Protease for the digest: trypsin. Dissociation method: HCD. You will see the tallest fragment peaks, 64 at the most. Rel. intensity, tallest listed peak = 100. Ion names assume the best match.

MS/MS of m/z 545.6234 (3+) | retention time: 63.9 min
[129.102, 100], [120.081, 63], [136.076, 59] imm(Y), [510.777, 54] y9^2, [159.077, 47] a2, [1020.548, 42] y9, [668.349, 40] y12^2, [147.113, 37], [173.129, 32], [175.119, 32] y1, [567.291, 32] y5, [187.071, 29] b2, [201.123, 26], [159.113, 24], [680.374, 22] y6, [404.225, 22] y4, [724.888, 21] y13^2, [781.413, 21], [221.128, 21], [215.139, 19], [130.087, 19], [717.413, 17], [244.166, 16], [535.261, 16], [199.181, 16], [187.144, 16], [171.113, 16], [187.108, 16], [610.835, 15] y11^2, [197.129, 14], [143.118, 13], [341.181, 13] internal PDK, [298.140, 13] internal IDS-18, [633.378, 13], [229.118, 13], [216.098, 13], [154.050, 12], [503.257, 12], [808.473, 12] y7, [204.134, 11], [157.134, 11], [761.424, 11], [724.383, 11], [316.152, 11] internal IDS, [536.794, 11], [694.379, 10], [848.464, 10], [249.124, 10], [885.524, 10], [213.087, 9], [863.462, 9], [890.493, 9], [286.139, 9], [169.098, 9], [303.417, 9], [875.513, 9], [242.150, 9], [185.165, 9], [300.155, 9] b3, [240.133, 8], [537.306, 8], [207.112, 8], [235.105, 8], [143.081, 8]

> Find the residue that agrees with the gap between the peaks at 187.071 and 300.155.
They sit 113.084 apart, and that matches leucine or isoleucine (L/I) (residue mass 113.084).

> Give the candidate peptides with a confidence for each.
DAIDSLPDKLYGATR - 0.90

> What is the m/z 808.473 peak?
m/z 808.473 corresponds to y7, i.e. the last 7 residues (KLYGATR), charge 1+.